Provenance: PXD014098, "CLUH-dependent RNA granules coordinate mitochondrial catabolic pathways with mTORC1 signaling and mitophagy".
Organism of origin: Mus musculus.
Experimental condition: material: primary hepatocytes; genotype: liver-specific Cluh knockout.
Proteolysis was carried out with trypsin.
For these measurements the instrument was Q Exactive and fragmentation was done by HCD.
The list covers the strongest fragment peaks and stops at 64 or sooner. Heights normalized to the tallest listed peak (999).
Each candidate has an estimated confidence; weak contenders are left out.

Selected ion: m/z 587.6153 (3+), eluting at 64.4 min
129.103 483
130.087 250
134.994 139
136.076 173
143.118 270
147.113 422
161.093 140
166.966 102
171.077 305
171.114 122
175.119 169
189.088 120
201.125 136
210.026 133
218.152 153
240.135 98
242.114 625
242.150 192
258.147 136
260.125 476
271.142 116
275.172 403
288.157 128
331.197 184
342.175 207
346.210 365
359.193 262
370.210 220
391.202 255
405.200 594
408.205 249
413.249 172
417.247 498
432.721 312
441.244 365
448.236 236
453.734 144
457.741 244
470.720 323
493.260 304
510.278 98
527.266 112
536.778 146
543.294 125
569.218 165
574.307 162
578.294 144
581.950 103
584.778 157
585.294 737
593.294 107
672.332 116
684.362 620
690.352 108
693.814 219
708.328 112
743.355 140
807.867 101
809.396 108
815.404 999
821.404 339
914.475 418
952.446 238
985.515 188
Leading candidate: RKEEEHMIDW(diox)VEK
Certainty: 0.90
Modifications: dioxidation on W10; Chemical formula: C75H117N21O26S; Calculated mass: 1759.8199 Da; Backbone bonds with an ion: 9 of 12; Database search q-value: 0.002; Taxon: Mus musculus; Precursor neutral mass: 1759.824 Da; Order not fixed by the main ion series: R1-E4
Fragment matches: 147.113 is y1 +K, 593.294 is y4 +W(diox)VE, 708.328 is y5 +D, 821.404 is y6 +I, 952.446 is y7 +M, 543.294 is b4, 672.332 is b5 +E, 809.396 is b6 +H, 405.200 is b6²⁺, 470.720 is b7²⁺ +M, 527.266 is b8²⁺ +I, 584.778 is b9²⁺ +D, 693.814 is b10²⁺ +W(diox), 743.355 is b11²⁺ +V, 807.867 is b12²⁺ +E, 129.103 is y1-H2O, 130.087 is y1-NH3, 258.147 is y2-H2O